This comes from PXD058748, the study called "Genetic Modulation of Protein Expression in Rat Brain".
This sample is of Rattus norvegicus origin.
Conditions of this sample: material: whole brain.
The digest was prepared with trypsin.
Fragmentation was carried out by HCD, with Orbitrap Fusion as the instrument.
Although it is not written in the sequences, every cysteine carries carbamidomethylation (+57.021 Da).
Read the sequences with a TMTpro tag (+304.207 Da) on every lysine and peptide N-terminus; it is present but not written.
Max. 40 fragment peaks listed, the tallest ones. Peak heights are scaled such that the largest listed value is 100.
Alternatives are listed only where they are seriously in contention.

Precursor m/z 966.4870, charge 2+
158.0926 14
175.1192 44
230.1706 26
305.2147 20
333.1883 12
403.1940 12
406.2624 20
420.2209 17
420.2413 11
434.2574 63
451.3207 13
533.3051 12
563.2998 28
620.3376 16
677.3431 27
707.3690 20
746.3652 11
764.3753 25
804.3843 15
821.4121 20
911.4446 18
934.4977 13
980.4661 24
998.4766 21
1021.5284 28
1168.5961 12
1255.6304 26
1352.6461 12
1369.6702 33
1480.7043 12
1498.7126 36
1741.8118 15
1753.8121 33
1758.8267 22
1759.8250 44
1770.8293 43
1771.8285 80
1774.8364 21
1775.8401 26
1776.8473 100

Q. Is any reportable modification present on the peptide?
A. No, nothing to report.

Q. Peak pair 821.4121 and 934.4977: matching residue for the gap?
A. The observed gap, 113.0856, agrees with the residue mass of leucine or isoleucine (L/I), 113.0841.

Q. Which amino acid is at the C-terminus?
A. Arginine, written R.

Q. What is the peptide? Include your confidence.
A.
1. EENSFSLNSSISSAR: firm

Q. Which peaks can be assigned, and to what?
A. y1 at 175.1192, y3 at 333.1883, y4 at 420.2209, y5 at 533.3051, y6 at 620.3376, y7 at 707.3690, y8 at 821.4121, y9 at 934.4977, y10 at 1021.5284, y11 at 1168.5961, y12 at 1255.6304, y13 at 1369.6702, y14 at 1498.7126, b1 at 434.2574, b2 at 563.2998, b3 at 677.3431, b4 at 764.3753, b5 at 911.4446, b6 at 998.4766, y1-NH3 at 158.0926, y4-NH3 at 403.1940, y8-NH3 at 804.3843, y13-NH3 at 1352.6461, y14-H2O at 1480.7043, b4-H2O at 746.3652, b6-H2O at 980.4661, a1 at 406.2624, tag ion at 305.2147

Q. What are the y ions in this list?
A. y1, y3, y4, y5, y6, y7, y8, y9, y10, y11, y12, y13 and y14.